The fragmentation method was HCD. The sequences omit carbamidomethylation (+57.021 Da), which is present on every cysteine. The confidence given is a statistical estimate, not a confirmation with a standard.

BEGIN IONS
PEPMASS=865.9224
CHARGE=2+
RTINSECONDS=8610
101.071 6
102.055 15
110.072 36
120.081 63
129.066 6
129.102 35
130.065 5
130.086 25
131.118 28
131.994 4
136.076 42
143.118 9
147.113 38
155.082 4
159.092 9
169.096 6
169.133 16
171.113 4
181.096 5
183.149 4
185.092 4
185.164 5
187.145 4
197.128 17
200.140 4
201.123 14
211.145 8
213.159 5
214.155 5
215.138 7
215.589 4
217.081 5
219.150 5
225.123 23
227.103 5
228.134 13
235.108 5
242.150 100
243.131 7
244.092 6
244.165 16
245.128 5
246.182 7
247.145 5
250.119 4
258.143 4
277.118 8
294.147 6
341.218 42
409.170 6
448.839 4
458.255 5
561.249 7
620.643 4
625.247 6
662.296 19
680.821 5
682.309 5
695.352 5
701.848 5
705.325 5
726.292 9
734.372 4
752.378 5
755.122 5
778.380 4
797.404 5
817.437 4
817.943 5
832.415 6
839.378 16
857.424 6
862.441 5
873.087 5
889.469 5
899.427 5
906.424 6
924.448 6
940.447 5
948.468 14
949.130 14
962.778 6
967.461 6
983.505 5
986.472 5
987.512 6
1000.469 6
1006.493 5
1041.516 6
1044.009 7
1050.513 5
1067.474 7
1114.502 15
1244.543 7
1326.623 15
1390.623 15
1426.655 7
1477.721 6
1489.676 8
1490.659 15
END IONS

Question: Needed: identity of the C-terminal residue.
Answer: That is lysine (K).

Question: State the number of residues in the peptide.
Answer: Length: 14 residues.

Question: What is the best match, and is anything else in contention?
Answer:
  IQVFEFQLTSEDM[+15.9949]K	0.99

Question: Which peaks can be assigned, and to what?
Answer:
imm(Q)	101.07
imm(E)	102.06
imm(F)	120.08
y1-H2O	129.10
y1-NH3	130.09
y1	147.11
a2	214.16
b2-NH3	225.12
b2	242.15
y2-NH3	277.12
y2	294.15
b3	341.22
y3	409.17
y5-CH4SO	561.25
y5	625.25
y6-CH4SO	662.30
y6	726.29
y7	839.38
b8-H2O	987.51
y9-CH4SO	1050.51
y9	1114.50
y11-CH4SO	1326.62
y11	1390.62
y12	1489.68

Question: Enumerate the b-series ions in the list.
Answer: b2 and b3.

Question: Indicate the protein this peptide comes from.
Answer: Aldo-keto reductase family 1 member C4 (AKR1C4, P17516), residues 281 to 294.

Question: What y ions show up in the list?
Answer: y1, y2, y3, y5, y6, y7, y9, y11 and y12.